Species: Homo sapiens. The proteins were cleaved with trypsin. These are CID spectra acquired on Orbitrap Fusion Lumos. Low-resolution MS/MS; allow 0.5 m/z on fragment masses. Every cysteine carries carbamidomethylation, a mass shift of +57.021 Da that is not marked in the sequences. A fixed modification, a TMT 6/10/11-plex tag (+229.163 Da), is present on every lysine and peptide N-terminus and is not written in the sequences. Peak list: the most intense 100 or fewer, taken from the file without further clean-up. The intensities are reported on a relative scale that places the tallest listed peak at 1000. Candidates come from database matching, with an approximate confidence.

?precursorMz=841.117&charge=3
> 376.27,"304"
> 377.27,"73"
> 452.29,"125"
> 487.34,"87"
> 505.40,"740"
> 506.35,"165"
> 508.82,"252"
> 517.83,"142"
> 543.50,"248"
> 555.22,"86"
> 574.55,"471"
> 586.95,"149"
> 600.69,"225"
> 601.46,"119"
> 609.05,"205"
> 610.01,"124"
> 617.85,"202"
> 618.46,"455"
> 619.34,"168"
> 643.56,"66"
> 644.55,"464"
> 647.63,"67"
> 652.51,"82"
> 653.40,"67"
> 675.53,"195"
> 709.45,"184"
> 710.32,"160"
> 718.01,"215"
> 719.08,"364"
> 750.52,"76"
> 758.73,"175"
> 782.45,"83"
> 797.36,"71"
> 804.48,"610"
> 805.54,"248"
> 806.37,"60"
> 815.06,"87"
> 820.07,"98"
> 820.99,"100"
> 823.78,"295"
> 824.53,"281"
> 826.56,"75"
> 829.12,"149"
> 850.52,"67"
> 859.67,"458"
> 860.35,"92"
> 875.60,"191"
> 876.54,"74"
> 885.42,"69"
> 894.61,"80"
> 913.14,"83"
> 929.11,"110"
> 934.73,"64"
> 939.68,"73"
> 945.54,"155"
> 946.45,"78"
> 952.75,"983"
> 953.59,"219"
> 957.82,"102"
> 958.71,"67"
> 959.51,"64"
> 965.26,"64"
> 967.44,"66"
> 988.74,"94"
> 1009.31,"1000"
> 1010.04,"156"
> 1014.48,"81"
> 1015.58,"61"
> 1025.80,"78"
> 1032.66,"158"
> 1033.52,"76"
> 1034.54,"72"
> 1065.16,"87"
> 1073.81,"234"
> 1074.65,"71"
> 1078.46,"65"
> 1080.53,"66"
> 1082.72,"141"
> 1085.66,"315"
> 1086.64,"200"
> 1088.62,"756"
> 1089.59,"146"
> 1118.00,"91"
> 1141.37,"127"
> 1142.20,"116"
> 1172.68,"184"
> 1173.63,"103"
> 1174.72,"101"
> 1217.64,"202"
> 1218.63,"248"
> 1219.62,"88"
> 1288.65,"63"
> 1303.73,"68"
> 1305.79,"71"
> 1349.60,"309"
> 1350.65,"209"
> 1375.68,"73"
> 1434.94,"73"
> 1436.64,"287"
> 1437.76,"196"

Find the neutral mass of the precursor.
2520.329 Da, i.e. (m/z − 1.00728) × 3.

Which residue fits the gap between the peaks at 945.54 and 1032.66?
Peak-to-peak difference 87.12; matches serine (S), residue mass 87.03.

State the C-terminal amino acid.
Lysine, i.e. K.

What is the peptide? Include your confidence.
1. ILGSDTESWMSPLAWLEK (0.99)

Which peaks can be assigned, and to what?
376.27 (y1), 505.40 (y2), 618.46 (y3), 804.48 (y4), 875.60 (y5), 988.74 (y6), 1085.66 (y7), 543.50 (y7^2), 1172.68 (y8), 586.95 (y8^2), 1303.73 (y9), 652.51 (y9^2), 945.54 (b7), 1032.66 (b8), 1218.63 (b9), 1349.60 (b10), 675.53 (b10^2), 1436.64 (b11), 719.08 (b11^2), 859.67 (b14^2), 952.75 (b15^2), 1009.31 (b16^2), 1073.81 (b17^2), 487.34 (y2-18), 643.56 (y9-18^2), 815.06 (b13-18^2), 850.52 (b14-18^2), 377.27 (y1+i), 506.35 (y2+i), 619.34 (y3+i), 805.54 (y4+i), 876.54 (y5+i), 946.45 (b7+i), 1086.64 (y7+i), 1173.63 (y8+i), 1219.62 (b9+i), 1350.65 (b10+i), 1437.76 (b11+i)

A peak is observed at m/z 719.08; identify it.
m/z 719.08 is assigned as b11^2, that is, the first 11 residues (ILGSDTESWMS), charge 2+.

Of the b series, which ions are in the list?
b7, b8, b9, b10, b11, b14, b15, b16 and b17.